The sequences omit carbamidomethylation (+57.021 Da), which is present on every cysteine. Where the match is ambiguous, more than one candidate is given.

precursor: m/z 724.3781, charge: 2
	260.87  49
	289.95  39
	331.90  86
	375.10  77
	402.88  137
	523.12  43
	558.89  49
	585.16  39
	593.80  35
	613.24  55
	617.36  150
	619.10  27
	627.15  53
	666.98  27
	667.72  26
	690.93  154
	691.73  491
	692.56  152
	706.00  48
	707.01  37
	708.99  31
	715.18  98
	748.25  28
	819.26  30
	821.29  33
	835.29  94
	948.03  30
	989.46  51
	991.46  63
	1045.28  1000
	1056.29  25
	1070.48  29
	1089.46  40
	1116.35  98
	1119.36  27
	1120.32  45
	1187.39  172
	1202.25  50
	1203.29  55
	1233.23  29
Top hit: LFAAPLSETENQK (99%)
Theoretical neutral mass: 1446.7355 Da
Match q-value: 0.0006
Source protein: Nucleotidyltransferase-like protein (C8U37_11127, A0A2T5IJF3)
Observed mass: 1446.742 Da
Peaks accounted for: b2 (260.87), b3 (331.90), a4 (375.10), b4 (402.88), y9 2+ (523.12), b6 (613.24), y5 (619.10), y12 2+ (667.72), p-H2O 2+ (715.18), y6 (748.25), y7 (835.29), y9 (1045.28), y10 (1116.35), y11 (1187.39)

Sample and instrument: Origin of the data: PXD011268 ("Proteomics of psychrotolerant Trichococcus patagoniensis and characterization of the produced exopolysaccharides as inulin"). Sampled organism(s): Trichococcus patagoniensis. Sample details: strain: DSM 18806T; material: cells; treatment: growth at 0 °C; extract: French press lysate, in-gel tryptic digest; fraction: gel slice c. The sample was digested using trypsin. Fragmentation: CID; instrument: LTQ Orbitrap. Fragment masses are of low resolution, good to about 0.5 m/z.